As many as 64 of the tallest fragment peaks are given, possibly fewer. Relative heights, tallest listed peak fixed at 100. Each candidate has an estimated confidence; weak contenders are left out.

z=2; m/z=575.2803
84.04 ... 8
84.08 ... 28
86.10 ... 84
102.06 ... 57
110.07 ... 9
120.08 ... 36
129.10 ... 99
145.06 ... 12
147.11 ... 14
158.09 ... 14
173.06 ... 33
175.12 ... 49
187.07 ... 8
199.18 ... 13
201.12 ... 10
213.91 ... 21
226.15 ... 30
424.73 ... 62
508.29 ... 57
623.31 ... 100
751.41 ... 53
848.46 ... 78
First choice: DGEPKDSFVR, 0.99
Mass error: -0.1 ppm
Explained intensity: 71%
Cleavages seen: 6 of 9
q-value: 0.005
Protein match: Electron transfer flavoprotein-ubiquinone oxidoreductase (HYPDE_37903, N0BAF6)
Neutral mass: 1148.546 Da
Residues the ladder does not order: D1-G2, S7-V9
What each peak is:
84.04 ... 8 = imm(E-H2O)
84.08 ... 28 = imm(K-NH3)
86.10 ... 84 = unknown
102.06 ... 57 = imm(E)
110.07 ... 9 = unknown
120.08 ... 36 = imm(F)
129.10 ... 99 = unknown
145.06 ... 12 = a2
147.11 ... 14 = unknown
158.09 ... 14 = y1-NH3
173.06 ... 33 = b2
175.12 ... 49 = y1
187.07 ... 8 = int GE
199.18 ... 13 = unknown
201.12 ... 10 = unknown
213.91 ... 21 = unknown
226.15 ... 30 = int PK
424.73 ... 62 = y7^2
508.29 ... 57 = y4
623.31 ... 100 = y5
751.41 ... 53 = y6
848.46 ... 78 = y7

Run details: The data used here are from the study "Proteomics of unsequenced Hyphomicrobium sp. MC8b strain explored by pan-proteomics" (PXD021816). The specimen is from Hyphomicrobium sp. MC8b. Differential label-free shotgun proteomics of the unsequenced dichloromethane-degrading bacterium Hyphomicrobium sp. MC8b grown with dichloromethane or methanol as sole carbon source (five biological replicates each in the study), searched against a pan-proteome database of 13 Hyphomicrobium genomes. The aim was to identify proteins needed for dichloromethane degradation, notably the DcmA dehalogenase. Sample conditions: strain: MC8b; material: cells; medium: mineral minimal medium; time: exponential phase; genome: PRJEB40967. Proteins were cut into peptides with trypsin. For these measurements the instrument was Q Exactive HF.